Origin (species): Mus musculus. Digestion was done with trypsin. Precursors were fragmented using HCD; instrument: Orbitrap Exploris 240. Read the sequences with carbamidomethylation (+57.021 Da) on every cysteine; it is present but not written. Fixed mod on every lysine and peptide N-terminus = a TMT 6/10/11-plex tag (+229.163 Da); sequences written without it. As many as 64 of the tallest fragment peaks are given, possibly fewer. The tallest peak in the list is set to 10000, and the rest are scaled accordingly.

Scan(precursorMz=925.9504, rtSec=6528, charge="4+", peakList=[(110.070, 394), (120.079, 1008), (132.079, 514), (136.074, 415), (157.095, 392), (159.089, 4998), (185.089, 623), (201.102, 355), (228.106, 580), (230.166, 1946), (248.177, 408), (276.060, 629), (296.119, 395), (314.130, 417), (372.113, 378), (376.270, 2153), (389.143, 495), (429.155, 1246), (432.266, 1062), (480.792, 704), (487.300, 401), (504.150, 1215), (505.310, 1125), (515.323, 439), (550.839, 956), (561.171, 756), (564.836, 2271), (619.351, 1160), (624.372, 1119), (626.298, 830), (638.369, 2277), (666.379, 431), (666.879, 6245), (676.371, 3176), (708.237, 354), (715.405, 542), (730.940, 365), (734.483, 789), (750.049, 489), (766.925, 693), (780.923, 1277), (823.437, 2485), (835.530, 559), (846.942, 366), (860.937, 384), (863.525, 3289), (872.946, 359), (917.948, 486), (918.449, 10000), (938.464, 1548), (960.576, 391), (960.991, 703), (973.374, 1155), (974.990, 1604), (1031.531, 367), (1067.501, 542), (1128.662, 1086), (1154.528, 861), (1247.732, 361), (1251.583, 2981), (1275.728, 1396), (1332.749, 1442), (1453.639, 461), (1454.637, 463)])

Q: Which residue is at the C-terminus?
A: Lysine [K].

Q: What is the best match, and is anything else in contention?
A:
1) FKEPPAFGPMCDLLWSDPSEDFGNEK (0.99)

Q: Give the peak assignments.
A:
120.08 imm F
157.10 internal PS-CO
159.09 imm W
185.09 internal PS
230.17 intact tag
276.06 internal CD
296.12 internal PSE-H2O
314.13 internal PSE
376.27 y1
389.14 internal CDL
429.16 internal DPSE
432.27 b3^2+
480.79 b4^2+
487.30 y2-H2O
504.15 internal PMCD
505.31 y2
564.84 b6^2+
619.35 y3
626.30 y9^2+
638.37 b7^2+
666.88 b8^2+
676.37 y4
715.41 b9^2+
734.48 b2
780.92 b10^2+
823.44 y5
835.53 a3
860.94 b11^2+
863.53 b3
918.45 b12^2+
938.46 y6
960.58 b4
974.99 b13^2+
1031.53 b14^2+
1067.50 y7
1128.66 b6
1154.53 y8
1247.73 a7
1251.58 y9
1275.73 b7
1332.75 b8
1453.64 y11
1454.64 y11 13C

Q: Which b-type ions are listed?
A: b2, b3, b4, b6, b7, b8, b9, b10, b11, b12, b13 and b14.

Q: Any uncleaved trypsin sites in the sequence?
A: 1, located after K2.

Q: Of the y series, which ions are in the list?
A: y1, y2, y3, y4, y5, y6, y7, y8, y9 and y11.